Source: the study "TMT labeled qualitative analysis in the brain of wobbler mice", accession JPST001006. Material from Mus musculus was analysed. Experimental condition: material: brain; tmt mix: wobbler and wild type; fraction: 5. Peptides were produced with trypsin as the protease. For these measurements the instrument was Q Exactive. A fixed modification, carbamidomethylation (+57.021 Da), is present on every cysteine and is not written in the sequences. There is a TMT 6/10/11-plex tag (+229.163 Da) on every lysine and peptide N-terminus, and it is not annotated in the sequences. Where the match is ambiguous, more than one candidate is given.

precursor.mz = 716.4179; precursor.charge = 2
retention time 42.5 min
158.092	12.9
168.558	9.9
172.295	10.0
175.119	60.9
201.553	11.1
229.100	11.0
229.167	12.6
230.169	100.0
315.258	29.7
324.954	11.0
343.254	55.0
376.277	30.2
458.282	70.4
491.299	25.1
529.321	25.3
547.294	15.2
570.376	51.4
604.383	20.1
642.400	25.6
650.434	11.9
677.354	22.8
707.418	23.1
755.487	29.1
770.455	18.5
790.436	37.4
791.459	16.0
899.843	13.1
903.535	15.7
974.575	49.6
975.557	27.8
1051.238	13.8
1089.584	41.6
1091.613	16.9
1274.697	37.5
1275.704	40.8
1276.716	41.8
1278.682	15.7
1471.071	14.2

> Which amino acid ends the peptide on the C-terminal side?
R, that is, arginine.

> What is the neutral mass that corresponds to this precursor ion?
First m/z − 1.00728, then × 2: 1430.821 Da.

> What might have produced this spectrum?
1) IDAILSSSQIR (prob. 99%)

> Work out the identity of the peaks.
158.09 (y1-NH3), 175.12 (y1), 230.17 (whole tag), 315.26 (a1), 343.25 (b1), 458.28 (b2), 529.32 (b3), 642.40 (b4), 677.35 (y6), 707.42 (precursor-H2O^2), 755.49 (b5), 790.44 (y7), 903.54 (y8), 974.58 (y9), 1089.58 (y10)

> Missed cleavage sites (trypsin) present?
No missed sites.